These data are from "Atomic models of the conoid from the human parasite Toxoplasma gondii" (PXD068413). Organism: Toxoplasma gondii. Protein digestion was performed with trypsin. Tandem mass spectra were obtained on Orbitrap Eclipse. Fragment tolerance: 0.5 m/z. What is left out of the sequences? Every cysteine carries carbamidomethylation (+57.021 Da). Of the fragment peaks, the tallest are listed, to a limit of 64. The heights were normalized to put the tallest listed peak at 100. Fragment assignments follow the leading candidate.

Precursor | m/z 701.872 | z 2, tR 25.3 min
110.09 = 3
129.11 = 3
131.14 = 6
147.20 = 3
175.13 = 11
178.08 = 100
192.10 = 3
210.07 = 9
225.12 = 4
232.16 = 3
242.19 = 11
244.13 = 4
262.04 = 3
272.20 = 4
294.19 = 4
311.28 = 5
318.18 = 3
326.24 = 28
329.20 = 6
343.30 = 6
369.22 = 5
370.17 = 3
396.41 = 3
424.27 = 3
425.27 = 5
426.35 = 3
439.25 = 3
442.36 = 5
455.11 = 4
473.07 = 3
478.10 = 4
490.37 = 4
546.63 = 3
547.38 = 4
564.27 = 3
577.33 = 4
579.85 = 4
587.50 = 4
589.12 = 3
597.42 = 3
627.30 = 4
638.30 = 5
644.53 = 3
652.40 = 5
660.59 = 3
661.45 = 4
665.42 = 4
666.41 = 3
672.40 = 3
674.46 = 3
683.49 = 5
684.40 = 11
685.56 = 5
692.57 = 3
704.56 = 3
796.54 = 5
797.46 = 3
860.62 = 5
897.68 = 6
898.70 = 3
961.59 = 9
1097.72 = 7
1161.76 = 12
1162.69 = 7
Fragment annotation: {"y1": 147.20, "y2": 294.19, "y4": 490.37, "y5": 547.38, "y6": 661.45, "y8": 860.62, "y9": 961.59, "y11": 1161.76, "b2": 242.19, "b3": 329.20, "b4": 442.36, "y1-18": 129.11, "b2-17": 225.12, "b3-18": 311.28, "b4-18": 424.27, "b4-17": 425.27, "b6-17": 597.42, "y11+i": 1162.69}
Call: IQSITAQNGPVM[+15.9949]K
Probability: 0.99
Monoisotopic mass: 1401.7286 Da
Bond coverage: 9 of 12
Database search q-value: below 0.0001
Source protein: Large ribosomal subunit protein uL22c (RPL22, S8ERD4)
Species: Toxoplasma gondii
Order taken from the database: I1-Q2, A6-Q7, P10-V11